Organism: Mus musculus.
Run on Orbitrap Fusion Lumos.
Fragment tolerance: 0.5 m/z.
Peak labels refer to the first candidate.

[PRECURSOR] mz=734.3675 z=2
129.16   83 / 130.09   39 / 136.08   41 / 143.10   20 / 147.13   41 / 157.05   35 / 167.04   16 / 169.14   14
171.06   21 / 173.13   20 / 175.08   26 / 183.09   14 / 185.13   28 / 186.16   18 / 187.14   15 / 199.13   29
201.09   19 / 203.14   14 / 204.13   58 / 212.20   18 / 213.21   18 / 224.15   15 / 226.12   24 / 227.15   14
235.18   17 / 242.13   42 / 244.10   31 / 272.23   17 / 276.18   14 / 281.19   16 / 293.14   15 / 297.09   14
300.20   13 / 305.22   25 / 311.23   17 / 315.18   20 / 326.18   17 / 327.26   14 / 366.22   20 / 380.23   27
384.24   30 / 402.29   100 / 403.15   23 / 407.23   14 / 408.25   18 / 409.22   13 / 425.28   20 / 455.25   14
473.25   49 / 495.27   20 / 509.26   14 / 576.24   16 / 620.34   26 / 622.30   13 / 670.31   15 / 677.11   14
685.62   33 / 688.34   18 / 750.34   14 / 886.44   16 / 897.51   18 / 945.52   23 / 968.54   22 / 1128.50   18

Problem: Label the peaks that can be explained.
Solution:
| m/z | ion |
|---|---|
| 147.13 | y1 |
| 204.13 | y2 |
| 305.22 | y3 |
| 402.29 | y4 |
| 473.25 | y5 |
| 945.52 | y9 |
| 670.31 | y12++ |
| 242.13 | b2 |
| 409.22 | b3 |
| 129.16 | y1-H2O |
| 384.24 | y4-H2O |
| 455.25 | y5-H2O |
| 1128.50 | y11-H3PO4 |
| 224.15 | b2-H2O |
| 311.23 | b3-H3PO4 |
| 425.28 | b4-H3PO4 |
| 750.34 | b7-H3PO4 |
| 897.51 | b8-H3PO4 |
| 968.54 | b9-H3PO4 |
| 495.27 | a4 |
| 620.34 | b5 or y6 |
| 685.62 | precursor-H3PO4++ |
| 403.15 | y4 13C |

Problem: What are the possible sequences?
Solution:
- KLS[+79.9663]NPDIFAPTGK - confident

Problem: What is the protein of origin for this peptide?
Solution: Microtubule-associated serine/threonine-protein kinase 2 (Mast2, Q60592), residues 12 to 24.

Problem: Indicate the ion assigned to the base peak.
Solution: Peak at m/z 402.29, assigned y4: the last 4 residues (PTGK), charge 1+.

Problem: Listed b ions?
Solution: b2 and b3.

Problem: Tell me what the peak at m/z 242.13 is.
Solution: m/z 242.13 = b2; the first 2 residues (KL), charge 1+.